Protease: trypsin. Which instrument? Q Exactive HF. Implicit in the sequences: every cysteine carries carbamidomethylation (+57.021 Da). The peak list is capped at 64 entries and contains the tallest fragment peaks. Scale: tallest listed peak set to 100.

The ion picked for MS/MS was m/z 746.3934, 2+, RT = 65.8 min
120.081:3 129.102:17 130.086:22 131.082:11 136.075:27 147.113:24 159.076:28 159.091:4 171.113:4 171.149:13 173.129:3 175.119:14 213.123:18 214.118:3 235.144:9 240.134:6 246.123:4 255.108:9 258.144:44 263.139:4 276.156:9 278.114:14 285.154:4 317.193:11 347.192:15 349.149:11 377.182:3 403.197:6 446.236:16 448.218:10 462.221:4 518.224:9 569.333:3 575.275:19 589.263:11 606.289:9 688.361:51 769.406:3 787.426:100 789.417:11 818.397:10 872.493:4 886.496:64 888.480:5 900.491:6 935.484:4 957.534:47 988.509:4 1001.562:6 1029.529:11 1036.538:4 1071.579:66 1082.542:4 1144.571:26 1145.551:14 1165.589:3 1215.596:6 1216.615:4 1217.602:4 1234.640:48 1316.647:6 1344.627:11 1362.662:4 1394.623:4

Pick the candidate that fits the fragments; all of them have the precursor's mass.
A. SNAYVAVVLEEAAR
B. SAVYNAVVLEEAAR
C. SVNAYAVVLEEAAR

Option B.

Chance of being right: 99%
Interpreted peaks: 175.119 y1; 317.193 y3; 446.236 y4; 575.275 y5; 688.361 y6; 787.426 y7; 886.496 y8; 957.534 y9; 1071.579 y10; 1234.640 y11; 159.076 b2; 258.144 b3; 606.289 b6; 1217.602 y11-17; 240.134 b3-18; 403.197 b4-18; 518.224 b5-17; 589.263 b6-17; 1029.529 b10-17; 131.082 a2; 171.113 int AV; 235.144 int VY-28; 263.139 int VY; 278.114 int YN; 285.154 int NAV; 349.149 int YNA; 377.182 int VYN; 448.218 int AVYN; 136.075 immonium Y